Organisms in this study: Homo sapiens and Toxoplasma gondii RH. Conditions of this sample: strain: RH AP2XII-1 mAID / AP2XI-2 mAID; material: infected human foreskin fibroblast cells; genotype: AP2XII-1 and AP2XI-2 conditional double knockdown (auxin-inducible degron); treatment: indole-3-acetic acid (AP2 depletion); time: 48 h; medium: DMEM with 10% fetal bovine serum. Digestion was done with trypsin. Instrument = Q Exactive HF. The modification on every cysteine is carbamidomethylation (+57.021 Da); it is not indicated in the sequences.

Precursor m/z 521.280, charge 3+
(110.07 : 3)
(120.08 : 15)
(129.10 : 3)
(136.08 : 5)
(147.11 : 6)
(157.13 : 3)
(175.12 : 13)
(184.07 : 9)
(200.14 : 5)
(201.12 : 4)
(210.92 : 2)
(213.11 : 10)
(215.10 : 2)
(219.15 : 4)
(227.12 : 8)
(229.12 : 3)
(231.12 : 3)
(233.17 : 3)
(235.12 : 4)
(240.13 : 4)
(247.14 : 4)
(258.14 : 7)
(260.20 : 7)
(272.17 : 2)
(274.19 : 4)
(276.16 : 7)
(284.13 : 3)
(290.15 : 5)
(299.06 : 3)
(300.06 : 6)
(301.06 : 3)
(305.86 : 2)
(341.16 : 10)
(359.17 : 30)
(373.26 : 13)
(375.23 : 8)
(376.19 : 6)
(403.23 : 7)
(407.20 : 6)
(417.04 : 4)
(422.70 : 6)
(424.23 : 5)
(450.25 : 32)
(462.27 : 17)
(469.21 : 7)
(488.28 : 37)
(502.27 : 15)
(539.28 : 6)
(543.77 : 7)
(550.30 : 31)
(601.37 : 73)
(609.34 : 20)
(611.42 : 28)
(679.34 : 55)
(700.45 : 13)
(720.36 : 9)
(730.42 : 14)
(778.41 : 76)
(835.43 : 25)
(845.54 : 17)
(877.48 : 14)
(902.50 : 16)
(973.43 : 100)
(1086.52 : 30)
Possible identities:
1. NLGAEVTVVEFLDR (confidence 99%)
Elemental formula: C69H112N18O23 | Theoretical neutral mass: 1560.8148 Da | Bonds covered: 7 of 13 | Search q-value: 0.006 | Protein: Dihydrolipoyl dehydrogenase (BN1205_043130, B9QF24) | Position in protein: 244-257 | Residues the ladder does not order: N1-T7
Annotation: imm(F) 120.08, y1 175.12, a2 200.14, y2 290.15, int(VEF) 376.19, y3 403.23, y4 550.30, y5 679.34, y6 778.41, y7 877.48